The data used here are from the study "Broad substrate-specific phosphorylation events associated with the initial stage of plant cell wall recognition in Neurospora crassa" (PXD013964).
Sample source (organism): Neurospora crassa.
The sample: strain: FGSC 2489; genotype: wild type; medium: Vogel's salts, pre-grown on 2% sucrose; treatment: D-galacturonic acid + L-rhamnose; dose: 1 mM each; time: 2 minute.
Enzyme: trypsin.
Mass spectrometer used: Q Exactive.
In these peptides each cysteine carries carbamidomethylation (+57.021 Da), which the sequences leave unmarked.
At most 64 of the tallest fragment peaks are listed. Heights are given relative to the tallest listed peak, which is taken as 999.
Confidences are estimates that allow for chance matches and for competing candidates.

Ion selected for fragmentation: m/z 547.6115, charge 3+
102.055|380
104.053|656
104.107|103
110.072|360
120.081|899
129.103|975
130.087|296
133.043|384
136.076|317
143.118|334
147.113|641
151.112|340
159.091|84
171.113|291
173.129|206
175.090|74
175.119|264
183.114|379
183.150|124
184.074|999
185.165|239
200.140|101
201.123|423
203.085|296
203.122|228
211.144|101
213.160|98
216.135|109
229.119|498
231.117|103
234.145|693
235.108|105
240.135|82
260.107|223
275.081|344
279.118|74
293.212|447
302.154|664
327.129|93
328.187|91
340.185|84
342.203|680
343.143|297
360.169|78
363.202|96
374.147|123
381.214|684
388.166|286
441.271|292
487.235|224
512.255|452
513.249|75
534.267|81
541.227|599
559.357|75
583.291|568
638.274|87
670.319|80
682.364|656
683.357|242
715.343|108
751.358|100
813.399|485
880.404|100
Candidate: LDIVCNIMVAMFSK
Confidence: firm
Elemental formula: C72H121N17O20S3
Theoretical neutral mass: 1639.8136 Da
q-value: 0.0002
Source protein: phenylalanine--tRNA ligase (NCU08888, Q1K6A2)
Protein positions: 254-267
Organism: Neurospora crassa
Neutral mass: 1639.813 Da
Stretches of unproven order: L1-D2, C5-N6
Peak annotations: y1 at 147.113; y2 at 234.145; y3 at 381.214; y4 at 512.255; y5 at 583.291; y6 at 682.364; y7 at 813.399; b2 at 229.119; b3 at 342.203; b4 at 441.271; b6 at 715.343; y1-H2O at 129.103; y1-NH3 at 130.087; y2-H2O at 216.135; y3-H2O at 363.202; a2 at 201.123; internal-VA-CO at 143.118; internal-VA at 171.113; internal-AM-CO at 175.090; internal-IV-CO at 185.165; internal-AM at 203.085; internal-MV-CO at 203.122; internal-IV at 213.160; internal-MV at 231.117; internal-FS at 235.108; internal-VC at 260.107; internal-CN at 275.081; internal-MF at 279.118; internal-MVA at 302.154; internal-DIV at 328.187; internal-VCN at 374.147; internal-CNI at 388.166; internal-IVCN at 487.235; immonium M at 104.053; immonium F at 120.081; immonium C(cam) at 133.043